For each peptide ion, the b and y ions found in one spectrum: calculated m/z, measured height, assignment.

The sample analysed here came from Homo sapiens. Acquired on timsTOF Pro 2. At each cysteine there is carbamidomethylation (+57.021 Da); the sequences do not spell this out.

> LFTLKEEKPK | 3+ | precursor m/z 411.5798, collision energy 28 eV
```text
244.166, 35.6 [y2]
372.261, 18.8 [y3]
379.724, 22.4 [y6^2]
436.266, 21.1 [y7^2]
486.790, 57.8 [y8^2]
501.303, 55.5 [y4]
560.324, 47.5 [y9^2]
630.346, 44.9 [y5]
758.441, 100.0 [y6]
861.472, 7.6 [b7]
871.525, 30.4 [y7]
972.572, 33.3 [y8]
```

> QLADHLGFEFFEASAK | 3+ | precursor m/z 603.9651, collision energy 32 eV
```text
305.182, 70.8 [y3]
326.669, 79.2 [y6^2]
376.219, 76.0 [y4]
505.262, 59.4 [y5]
565.273, 96.9 [b5]
652.330, 96.9 [y6]
653.317, 58.3 [b11^2]
735.378, 92.7 [b7]
749.354, 61.5 [y13^2]
784.873, 69.8 [y14^2]
799.398, 58.3 [y7]
841.415, 46.9 [y15^2]
928.441, 83.3 [y8]
1075.510, 100.0 [y9]
1132.531, 60.4 [y10]
1245.615, 82.3 [y11]
```

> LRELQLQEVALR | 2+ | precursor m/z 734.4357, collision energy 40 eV
```text
399.235, 85.5 [b3]
458.309, 100.0 [y4]
512.319, 54.2 [b4]
640.378, 72.3 [b5]
753.462, 72.3 [b6]
828.494, 67.5 [y7]
881.520, 84.3 [b7]
956.552, 42.2 [y8]
1010.563, 60.3 [b8]
1069.636, 48.2 [y9]
1109.631, 80.7 [b9]
1180.668, 66.3 [b10]
1198.679, 57.8 [y10]
```

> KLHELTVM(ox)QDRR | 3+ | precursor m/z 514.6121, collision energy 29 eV
```text
242.186, 57.6 [b2]
379.245, 57.1 [b3]
461.232, 100.0 [y7^2]
508.288, 44.6 [b4]
582.296, 46.7 [y9^2]
650.825, 87.0 [y10^2]
707.367, 37.0 [y11^2]
1163.584, 27.7 [y9]
1211.609, 19.6 [b10]
```

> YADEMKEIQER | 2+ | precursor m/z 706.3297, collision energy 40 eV
```text
235.108, 38.9 [b2]
304.162, 38.9 [y2]
350.135, 33.8 [b3]
432.220, 43.6 [y3]
479.177, 29.4 [b4]
545.304, 25.1 [y4]
610.218, 16.4 [b5]
674.347, 100.0 [y5]
738.313, 12.4 [b6]
802.442, 60.0 [y6]
867.355, 21.5 [b7]
933.482, 48.0 [y7]
980.439, 25.1 [b8]
1062.525, 7.6 [y8]
1108.498, 18.5 [b9]
1177.552, 14.9 [y9]
1248.589, 4.0 [y10]
```

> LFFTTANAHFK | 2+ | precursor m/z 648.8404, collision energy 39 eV
```text
261.160, 35.7 [b2]
431.240, 45.5 [y3]
502.277, 65.6 [y4]
616.320, 37.0 [y5]
687.357, 53.2 [y6]
788.405, 33.8 [y7]
889.453, 100.0 [y8]
1036.521, 37.7 [y9]
1183.589, 13.0 [y10]
```

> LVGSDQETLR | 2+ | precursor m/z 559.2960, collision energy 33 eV
```text
213.160, 1.7 [b2]
288.203, 11.2 [y2]
357.213, 5.7 [b4]
389.251, 12.5 [y3]
472.240, 7.0 [b5]
518.293, 9.1 [y4]
600.299, 5.3 [b6]
646.352, 29.2 [y5]
761.379, 29.9 [y6]
830.389, 5.3 [b8]
848.411, 17.9 [y7]
905.432, 100.0 [y8]
943.473, 11.5 [b9]
1004.501, 22.0 [y9]
```

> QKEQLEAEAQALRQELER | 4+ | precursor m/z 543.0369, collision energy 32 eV
```text
386.203, 23.0 [b3]
417.246, 27.0 [y3]
472.270, 47.1 [y7^2]
507.788, 60.9 [y8^2]
514.256, 46.6 [b9^2]
514.262, 28.1 [b4]
546.288, 40.2 [y4]
571.817, 62.1 [y9^2]
607.336, 100.0 [y10^2]
671.857, 31.6 [y11^2]
674.347, 37.4 [y5]
707.376, 54.6 [y12^2]
756.389, 50.6 [b6]
771.897, 58.6 [y13^2]
828.439, 37.4 [y14^2]
892.469, 43.1 [y15^2]
1027.505, 32.2 [b9]
```

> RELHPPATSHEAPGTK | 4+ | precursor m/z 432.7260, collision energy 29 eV
```text
402.235, 100.0 [y4]
451.746, 33.7 [b8^2]
473.272, 91.8 [y5]
536.294, 69.8 [b4]
563.791, 79.1 [b10^2]
739.373, 69.8 [y7]
```

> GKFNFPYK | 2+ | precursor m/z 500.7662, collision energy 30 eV
```text
333.192, 26.2 [b3]
407.229, 60.4 [y3]
447.235, 46.9 [b4]
554.297, 27.9 [y4]
594.303, 17.9 [b5]
668.340, 53.6 [y5]
691.356, 42.5 [b6]
815.409, 100.0 [y6]
854.420, 20.1 [b7]
```

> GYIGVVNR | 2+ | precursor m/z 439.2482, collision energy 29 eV
```text
221.092, 19.2 [b2]
388.230, 14.4 [y3]
487.299, 10.8 [y4]
544.320, 100.0 [y5]
657.404, 34.6 [y6]
```